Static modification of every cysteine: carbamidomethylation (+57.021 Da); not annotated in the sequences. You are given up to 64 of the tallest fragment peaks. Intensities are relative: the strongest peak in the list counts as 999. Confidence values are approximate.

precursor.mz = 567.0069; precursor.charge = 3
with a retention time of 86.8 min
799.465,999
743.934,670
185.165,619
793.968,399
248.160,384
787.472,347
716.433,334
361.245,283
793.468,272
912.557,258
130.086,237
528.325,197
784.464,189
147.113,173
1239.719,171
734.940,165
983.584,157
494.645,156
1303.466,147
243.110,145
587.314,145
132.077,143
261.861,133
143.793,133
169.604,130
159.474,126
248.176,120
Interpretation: IVTRVTELANQILTK
Confidence: 99%
Modified residues: none; Elemental formula: C75H135N21O23; Calculated monoisotopic mass: 1698.0040 Da; Share of listed intensity explained: 78%; Bond coverage: 8 of 14; From protein: CD2 antigen cytoplasmic tail-binding protein 2 homolog (LOC113496514, A0A7E5VT85); Position in protein: 191-205; Organism: Trichoplusia ni
Fragment assignments:
ion	m/z
b7	799.465
y13 2+	743.934
a2	185.165
y14 2+ M+1	793.968
y2	248.160
y7	787.472
y6	716.433
y3	361.245
y14 2+	793.468
b8	912.557
y1-NH3	130.086
y14-H2O 2+	784.464
y1	147.113
y13-H2O 2+	734.940
b9	983.584
internal NQ	243.110

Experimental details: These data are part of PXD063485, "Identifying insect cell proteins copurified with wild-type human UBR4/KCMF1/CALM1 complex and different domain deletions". organism=Trichoplusia ni. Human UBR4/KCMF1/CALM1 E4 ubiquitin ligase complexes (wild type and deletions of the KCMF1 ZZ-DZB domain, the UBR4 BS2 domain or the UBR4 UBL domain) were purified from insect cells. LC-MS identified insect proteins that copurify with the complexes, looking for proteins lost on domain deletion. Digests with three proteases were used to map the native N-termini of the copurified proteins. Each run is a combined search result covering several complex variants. The peptides result from digestion with trypsin. Precursors were fragmented using HCD; instrument: Orbitrap Exploris 480.